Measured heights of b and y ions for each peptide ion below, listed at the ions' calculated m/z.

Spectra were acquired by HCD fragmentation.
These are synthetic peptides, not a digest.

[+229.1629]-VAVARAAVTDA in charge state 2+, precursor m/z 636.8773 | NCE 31
205.08 <4> "y2"
306.13 <5> "y3"
329.24 <15> "b1"
363.74 <7> "b5^2"
399.26 <2> "b6^2"
400.28 <4> "b2"
434.78 <3> "b7^2"
484.32 <7> "b8^2"
499.34 <3> "b3"
534.84 <10> "b9^2"
570.38 <1> "b4"
592.35 <100> "b10^2"
774.41 <2> "y8"
873.48 <2> "y9"
944.52 <7> "y10"

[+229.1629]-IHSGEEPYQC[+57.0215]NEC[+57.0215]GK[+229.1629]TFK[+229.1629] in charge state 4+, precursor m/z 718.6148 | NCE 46
240.66 <42> "b2^2"
284.18 <22> "b3^2"
312.69 <47> "b4^2"
343.25 <100> "b1"
376.28 <42> "y1"
377.21 <61> "b5^2"
441.73 <33> "b6^2"
480.31 <86> "b2"
490.26 <27> "b7^2"
491.33 <7> "y4^2"
519.84 <26> "y5^2"
523.34 <26> "y2"
567.35 <29> "b3"
599.85 <22> "y6^2"
624.39 <48> "y3"
664.38 <12> "y7^2"
721.40 <19> "y8^2"
753.41 <52> "b5"
801.41 <14> "y9^2"
882.45 <35> "b6"

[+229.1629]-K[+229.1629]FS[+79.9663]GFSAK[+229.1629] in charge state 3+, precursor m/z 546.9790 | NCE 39
294.22 <78> "b1^2"
367.75 <52> "b2^2"
376.28 <100> "y1"
447.31 <60> "y2"
534.34 <94> "y3"
587.43 <20> "b1"
681.41 <20> "y4"
734.50 <5> "b2"
738.43 <48> "y5"

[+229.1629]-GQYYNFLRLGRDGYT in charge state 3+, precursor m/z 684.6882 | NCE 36
120.07 <26> "y1"
283.13 <4> "y2"
287.19 <9> "b1"
415.25 <48> "b2"
578.31 <100> "b3"
599.32 <9> "y10^2"
636.34 <48> "b8^2"
668.30 <30> "y6"
721.39 <9> "b10^2"
737.88 <4> "y12^2"
741.38 <43> "b4"
781.38 <43> "y7"
799.44 <4> "b11^2"
819.41 <13> "y13^2"
855.42 <65> "b5"
1002.49 <22> "b6"
1115.57 <9> "b7"

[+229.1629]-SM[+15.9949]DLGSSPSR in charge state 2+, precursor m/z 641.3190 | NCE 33
175.12 <24> "y1"
262.15 <1> "y2"
317.20 <13> "b1"
359.20 <12> "y3"
446.24 <7> "y4"
464.24 <2> "b2"
533.27 <3> "y5"
579.26 <57> "b3"
590.29 <11> "y6"
692.35 <5> "b4"
703.37 <100> "y7"
749.37 <6> "b5"
818.40 <7> "y8"
836.40 <6> "b6"
923.43 <14> "b7"
965.44 <2> "y9"
1107.52 <4> "b9"

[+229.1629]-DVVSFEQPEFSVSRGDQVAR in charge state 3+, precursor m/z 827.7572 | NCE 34
175.12 <71> "y1"
345.20 <50> "b1"
444.27 <50> "b2"
473.28 <100> "y4"
543.33 <57> "b3"
611.32 <57> "y11^2"
630.37 <50> "b4"
645.33 <21> "y6"
724.37 <29> "y13^2"
777.43 <43> "b5"
788.40 <43> "y14^2"
852.92 <7> "y15^2"
906.48 <71> "b6"
926.45 <7> "y16^2"
969.97 <50> "y17^2"
1004.99 <86> "b16^2"
1019.50 <43> "y18^2"
1034.54 <71> "b7"
1069.04 <79> "y19^2"
1118.56 <14> "b18^2"
1154.08 <36> "b19^2"
1260.63 <7> "b9"

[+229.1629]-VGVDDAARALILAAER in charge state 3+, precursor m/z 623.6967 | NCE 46
175.12 <100> "y1"
304.16 <5> "y2"
329.24 <15> "b1"
375.20 <7> "y3"
386.26 <14> "b2"
446.24 <15> "y4"
485.33 <11> "b3"
506.82 <2> "y9^2"
507.28 <8> "b8^2"
542.80 <6> "b9^2"
559.32 <22> "y5"
577.85 <30> "y11^2"
599.34 <19> "b10^2"
600.36 <23> "b4"
635.37 <11> "y12^2"
655.89 <15> "b11^2"
672.40 <15> "y6"
712.43 <10> "b12^2"
715.38 <36> "b5"
742.41 <1> "y14^2"
747.95 <6> "b13^2"
770.93 <3> "y15^2"
783.46 <2> "b14^2"
785.49 <11> "y7"
786.42 <10> "b6"
847.99 <3> "b15^2"
856.53 <18> "y8"

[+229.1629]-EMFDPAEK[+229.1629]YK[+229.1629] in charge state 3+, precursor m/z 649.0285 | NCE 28
359.21 <3> "b1"
376.28 <2> "y1"
448.80 <5> "y3^2"
490.25 <2> "b2"
513.32 <2> "y4^2"
539.34 <2> "y2"
597.37 <100> "y6^2"
637.32 <1> "b3"
654.88 <2> "y7^2"
703.87 <1> "b8^2"
728.42 <1> "y8^2"
752.35 <28> "b4"
793.94 <2> "y9^2"

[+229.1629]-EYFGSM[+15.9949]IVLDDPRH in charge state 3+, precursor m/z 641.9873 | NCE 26
156.08 <9> "y1"
205.12 <3> "y3^2"
262.63 <4> "y4^2"
376.69 <9> "y6^2"
409.23 <100> "y3"
426.22 <9> "y7^2"
482.76 <4> "y8^2"
522.28 <4> "b2"
524.26 <8> "y4"
556.28 <3> "y9^2"
639.28 <30> "y5"
669.34 <8> "b3"
726.37 <21> "b4"
752.37 <60> "y6"
813.40 <15> "b5"
851.44 <37> "y7"
884.94 <5> "b13^2"
960.43 <52> "b6"
964.52 <11> "y8"
1073.52 <22> "b7"
1172.59 <6> "b8"